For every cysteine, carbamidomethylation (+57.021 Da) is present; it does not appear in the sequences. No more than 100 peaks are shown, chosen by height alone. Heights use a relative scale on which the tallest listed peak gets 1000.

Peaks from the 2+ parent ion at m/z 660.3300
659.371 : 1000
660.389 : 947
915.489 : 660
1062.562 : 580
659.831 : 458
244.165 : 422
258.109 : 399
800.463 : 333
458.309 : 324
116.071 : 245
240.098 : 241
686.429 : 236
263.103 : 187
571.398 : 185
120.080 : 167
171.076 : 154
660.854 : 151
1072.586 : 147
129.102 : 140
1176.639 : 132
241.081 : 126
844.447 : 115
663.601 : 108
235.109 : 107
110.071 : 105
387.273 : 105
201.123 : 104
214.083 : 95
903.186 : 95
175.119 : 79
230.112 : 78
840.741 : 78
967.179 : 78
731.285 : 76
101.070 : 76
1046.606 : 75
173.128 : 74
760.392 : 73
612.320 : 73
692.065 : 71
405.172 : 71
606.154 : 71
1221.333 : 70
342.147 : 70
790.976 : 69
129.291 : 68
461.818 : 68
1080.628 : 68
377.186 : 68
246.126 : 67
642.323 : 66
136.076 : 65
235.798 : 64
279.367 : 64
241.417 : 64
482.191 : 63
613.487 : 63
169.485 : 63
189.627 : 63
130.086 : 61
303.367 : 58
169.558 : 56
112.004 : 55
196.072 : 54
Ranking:
1. (+42.01)-TNFDNDIALVR - 99%
Mods: acetylation on the N-terminus
Elemental formula: C57H90N16O20
Theoretical neutral mass: 1318.6517 Da
Bond coverage: 8 of 10
Source protein: Complement C1s subcomponent (C1S, P09871)
Taxon: Homo sapiens
Observed mass: 1318.645 Da
Fragment matches: 116.071 is a1, 120.080 is F immonium, 175.119 is y1, 230.112 is a2, 235.109 is FD-CO internal, 240.098 is b2-H2O, 241.081 is b2-NH3, 258.109 is b2, 263.103 is FD internal, 377.186 is a3, 387.273 is y3, 405.172 is b3, 458.309 is y4, 571.398 is y5, 686.429 is y6, 800.463 is y7, 915.489 is y8, 1062.562 is y9

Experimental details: Organism of origin: Homo sapiens. The protease here was trypsin. Precursors were fragmented using HCD.